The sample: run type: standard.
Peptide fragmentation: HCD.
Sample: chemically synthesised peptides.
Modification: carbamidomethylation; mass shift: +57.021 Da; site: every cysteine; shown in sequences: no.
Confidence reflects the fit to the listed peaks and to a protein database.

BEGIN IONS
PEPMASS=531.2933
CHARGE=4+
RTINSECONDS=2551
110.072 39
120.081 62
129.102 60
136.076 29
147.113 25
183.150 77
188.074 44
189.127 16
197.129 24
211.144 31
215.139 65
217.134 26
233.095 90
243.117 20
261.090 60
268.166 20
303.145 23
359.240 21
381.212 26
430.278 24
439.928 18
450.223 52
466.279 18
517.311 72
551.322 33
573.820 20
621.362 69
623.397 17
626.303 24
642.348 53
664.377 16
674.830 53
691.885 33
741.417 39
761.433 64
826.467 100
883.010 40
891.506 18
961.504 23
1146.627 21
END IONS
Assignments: 110.072 [imm H], 120.081 [imm F], 183.150 [internal PL-CO], 211.144 [internal PL], 233.095 [a2], 261.090 [b2], 268.166 [internal PLG], 359.240 [y3], 430.278 [y4], 517.311 [y5], 551.322 [y16+++], 573.820 [y11++], 621.362 [y18+++], 642.348 [y12++], 664.377 [y6], 691.885 [y13++], 741.417 [y14++], 761.433 [y7], 826.467 [y16++], 883.010 [y17++], 961.504 [y9], 1146.627 [y11]
Proposed sequence: MEPLGLVVHGKAEPFSAALR (prob. 0.99)
Theoretical neutral mass: 2121.1405 Da; Error: +1.7 ppm; Bonds covered: 13 of 19; Measured neutral mass: 2121.144 Da